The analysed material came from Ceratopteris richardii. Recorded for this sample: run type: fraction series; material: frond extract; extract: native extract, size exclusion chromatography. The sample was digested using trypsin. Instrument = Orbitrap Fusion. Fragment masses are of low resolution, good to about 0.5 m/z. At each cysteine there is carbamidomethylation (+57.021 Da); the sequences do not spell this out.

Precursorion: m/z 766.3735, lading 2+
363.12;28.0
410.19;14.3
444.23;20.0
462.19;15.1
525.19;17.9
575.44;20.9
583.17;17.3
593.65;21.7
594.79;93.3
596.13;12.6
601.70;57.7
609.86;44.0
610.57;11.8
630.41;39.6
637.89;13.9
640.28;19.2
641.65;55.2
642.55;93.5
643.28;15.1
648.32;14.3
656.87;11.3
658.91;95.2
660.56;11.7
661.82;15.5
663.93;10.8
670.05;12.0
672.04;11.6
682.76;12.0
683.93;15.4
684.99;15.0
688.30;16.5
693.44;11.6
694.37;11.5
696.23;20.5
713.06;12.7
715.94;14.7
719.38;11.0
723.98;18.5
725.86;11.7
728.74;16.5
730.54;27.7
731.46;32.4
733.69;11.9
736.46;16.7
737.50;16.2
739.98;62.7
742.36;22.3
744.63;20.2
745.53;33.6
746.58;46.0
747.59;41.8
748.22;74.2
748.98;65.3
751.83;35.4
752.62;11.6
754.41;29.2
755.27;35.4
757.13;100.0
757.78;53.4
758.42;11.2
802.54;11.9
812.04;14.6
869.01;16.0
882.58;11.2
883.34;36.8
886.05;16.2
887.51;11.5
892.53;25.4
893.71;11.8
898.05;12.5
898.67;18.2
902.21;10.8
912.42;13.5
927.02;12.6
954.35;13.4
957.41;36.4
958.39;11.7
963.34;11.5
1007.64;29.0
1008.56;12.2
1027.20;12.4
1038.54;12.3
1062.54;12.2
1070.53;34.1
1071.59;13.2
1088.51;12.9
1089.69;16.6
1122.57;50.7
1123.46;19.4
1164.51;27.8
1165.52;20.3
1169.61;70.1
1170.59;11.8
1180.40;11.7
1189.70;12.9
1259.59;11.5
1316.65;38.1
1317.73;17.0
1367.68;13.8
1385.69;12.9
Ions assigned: 363.12 y3, 410.19 b4, 444.23 y4-H2O, 462.19 y4, 525.19 b5, 575.44 y5, 630.41 y11^2, 640.28 b6, 658.91 y12^2, 688.30 y6, 745.53 y7, 757.13 precursor-H2O^2, 892.53 y8, 893.71 y8 iso1, 957.41 b9, 958.39 b9 iso1, 1007.64 y9, 1008.56 y9 iso1, 1070.53 b10, 1071.59 b10 iso1, 1122.57 y10, 1123.46 y10 iso1, 1169.61 b11, 1170.59 b11 iso1, 1259.59 y11, 1316.65 y12, 1317.73 y12 iso1, 1367.68 b13-H2O, 1385.69 b13
Candidates:
1. SQGHDDFGLLVSEK - high, 99%
Modifications: none | Calculated monoisotopic mass: 1530.7314 Da | Precursor error: +0.7 ppm | Matched intensity: 34% | Bond coverage: 11 of 13 | From protein: Calnexin (KP509_17G045700, A0A8T2SXH7) | Organism: Ceratopteris richardii | Precursor neutral mass: 1530.732 Da | Residues the ladder does not order: S1-Q2, S12-E13